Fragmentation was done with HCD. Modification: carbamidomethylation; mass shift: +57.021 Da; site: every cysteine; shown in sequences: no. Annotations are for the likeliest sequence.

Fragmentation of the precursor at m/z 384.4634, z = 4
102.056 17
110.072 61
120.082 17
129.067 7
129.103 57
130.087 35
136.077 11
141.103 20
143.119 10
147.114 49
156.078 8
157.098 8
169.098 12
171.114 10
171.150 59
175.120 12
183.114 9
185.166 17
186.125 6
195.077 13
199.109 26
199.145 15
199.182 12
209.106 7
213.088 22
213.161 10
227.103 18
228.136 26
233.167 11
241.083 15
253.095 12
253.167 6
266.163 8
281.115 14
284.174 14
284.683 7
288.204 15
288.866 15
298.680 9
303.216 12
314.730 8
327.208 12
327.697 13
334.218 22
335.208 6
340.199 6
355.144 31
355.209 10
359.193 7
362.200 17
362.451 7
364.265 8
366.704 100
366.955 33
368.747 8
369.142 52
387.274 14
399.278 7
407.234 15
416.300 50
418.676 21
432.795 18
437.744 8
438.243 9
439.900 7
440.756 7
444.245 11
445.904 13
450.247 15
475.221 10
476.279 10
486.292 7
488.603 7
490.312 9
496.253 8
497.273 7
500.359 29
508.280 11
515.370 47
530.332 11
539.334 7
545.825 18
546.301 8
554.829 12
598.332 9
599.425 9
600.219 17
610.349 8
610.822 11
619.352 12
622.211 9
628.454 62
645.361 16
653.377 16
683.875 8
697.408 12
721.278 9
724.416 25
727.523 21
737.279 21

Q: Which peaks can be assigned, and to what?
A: 102.056 [E immonium], 110.072 [H immonium], 129.103 [y1-H2O], 130.087 [y1-NH3], 141.103 [a2], 147.114 [y1], 169.098 [b2], 288.866 [y7^3], 303.216 [y2], 314.730 [y5^2], 327.208 [y8^3], 364.265 [y6^2], 366.704 [y12^4], 366.955 [y12^4 iso1], 399.278 [y3-NH3], 416.300 [y3], 432.795 [y7^2], 488.603 [y12^3], 490.312 [y8^2], 515.370 [y4], 545.825 [y9-H2O^2], 554.829 [y9^2], 600.219 [internal PEEED], 610.349 [y10-H2O^2], 619.352 [y10^2], 628.454 [y5], 683.875 [y11^2], 727.523 [y6], 737.279 [internal PEEEDH]

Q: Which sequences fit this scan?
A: APEEEDHVLVLRK (firm, 99%)